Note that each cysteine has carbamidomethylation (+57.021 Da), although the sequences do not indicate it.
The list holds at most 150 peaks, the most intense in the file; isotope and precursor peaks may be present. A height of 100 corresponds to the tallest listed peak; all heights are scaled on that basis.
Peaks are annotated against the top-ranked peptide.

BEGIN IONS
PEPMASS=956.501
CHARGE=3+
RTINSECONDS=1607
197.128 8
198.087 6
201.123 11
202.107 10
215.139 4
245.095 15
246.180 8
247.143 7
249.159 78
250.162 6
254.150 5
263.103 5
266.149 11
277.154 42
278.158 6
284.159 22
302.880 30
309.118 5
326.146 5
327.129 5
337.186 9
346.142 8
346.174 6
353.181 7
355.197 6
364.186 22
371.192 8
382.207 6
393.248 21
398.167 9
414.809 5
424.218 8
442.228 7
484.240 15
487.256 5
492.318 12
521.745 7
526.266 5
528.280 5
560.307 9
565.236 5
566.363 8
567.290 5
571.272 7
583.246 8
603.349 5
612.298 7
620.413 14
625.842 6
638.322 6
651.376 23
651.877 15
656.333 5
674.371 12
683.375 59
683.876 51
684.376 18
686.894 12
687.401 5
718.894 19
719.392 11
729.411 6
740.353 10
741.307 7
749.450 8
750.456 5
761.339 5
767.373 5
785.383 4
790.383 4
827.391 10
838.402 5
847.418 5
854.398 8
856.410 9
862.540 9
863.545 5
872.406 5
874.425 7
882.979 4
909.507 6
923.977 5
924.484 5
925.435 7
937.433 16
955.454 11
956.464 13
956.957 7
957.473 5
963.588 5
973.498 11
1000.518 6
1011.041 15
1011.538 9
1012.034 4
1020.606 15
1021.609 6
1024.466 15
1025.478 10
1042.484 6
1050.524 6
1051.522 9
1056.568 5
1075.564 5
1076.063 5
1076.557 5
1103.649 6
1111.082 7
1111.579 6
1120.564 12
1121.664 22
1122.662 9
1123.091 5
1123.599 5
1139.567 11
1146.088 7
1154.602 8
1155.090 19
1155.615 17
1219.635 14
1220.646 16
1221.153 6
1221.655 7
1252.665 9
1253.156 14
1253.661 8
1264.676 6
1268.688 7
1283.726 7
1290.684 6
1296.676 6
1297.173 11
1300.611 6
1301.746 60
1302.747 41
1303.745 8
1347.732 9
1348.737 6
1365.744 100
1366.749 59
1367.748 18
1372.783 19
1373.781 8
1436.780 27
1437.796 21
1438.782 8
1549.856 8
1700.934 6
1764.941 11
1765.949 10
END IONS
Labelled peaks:
ion	m/z
y3 2+	197.128
int. LS	201.123
int. TI	215.139
int. PM[Oxidation]	245.095
y2	246.180
int. VF	247.143
a2	249.159
a2 iso1	250.162
int. SPV-H2O	266.149
b2	277.154
b2 iso1	278.158
int. SPV	284.159
int. PM[Oxidation]T	346.142
b3-H2O	346.174
int. PVSA	355.197
b3	364.186
int. SPVS	371.192
y3	393.248
int. PVSAE	484.240
y4	492.318
b5	560.307
y5	620.413
y11-H2O 2+	625.842
y12-CH4SO 2+	651.376
y12-CH4SO 2+ iso1	651.877
y12-H2O 2+	674.371
y12 2+	683.375
y12 2+ iso1	683.876
y12 2+ iso2	684.376
y13-CH4SO 2+	686.894
y13-CH4SO 2+ iso1	687.401
y13 2+	718.894
y13 2+ iso1	719.392
y6	749.450
y6 iso1	750.456
b8	847.418
y7	862.540
y7 iso1	863.545
y17 2+	882.979
y8	963.588
y20 2+	1011.041
y20 2+ iso1	1011.538
y20 2+ iso2	1012.034
y9	1020.606
y9 iso1	1021.609
y21 2+	1075.564
y21 2+ iso1	1076.063
y21 2+ iso2	1076.557
y10-H2O	1103.649
y22 2+	1111.082
y22 2+ iso1	1111.579
y10	1121.664
y10 iso1	1122.662
y23-NH3 2+	1146.088
y23 2+	1154.602
y25 2+	1252.665
y25 2+ iso1	1253.156
y25 2+ iso2	1253.661
y11	1268.688
b14-H2O	1300.611
y12-CH4SO	1301.746
y12-CH4SO iso1	1302.747
y12-CH4SO iso2	1303.745
y12-H2O	1347.732
y12-H2O iso1	1348.737
y12	1365.744
y12 iso1	1366.749
y12 iso2	1367.748
y13-CH4SO	1372.783
y13-CH4SO iso1	1373.781
y13	1436.780
y14	1549.856
y17	1764.941
y17 iso1	1765.949
Assignment: YLSPVSAEGAQGGTIAPM[Oxidation]TGTIEKVFVK
Estimated probability: 99%
PTMs: oxidation on M18; Elemental formula: C128H207N31O41S; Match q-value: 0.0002; Source protein: Methylcrotonoyl-CoA carboxylase subunit alpha, mitochondrial (Mccc1, Q99MR8); Protein's organism: Mus musculus; Precursor neutral mass: 2866.481 Da

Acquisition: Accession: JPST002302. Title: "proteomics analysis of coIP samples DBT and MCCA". Taxon: Mus musculus. Sample conditions: genotype: wild type; treatment: anti-MCCA antibody pull-down. Proteins were digested with trypsin. Note that the data were acquired on Q Exactive with HCD fragmentation.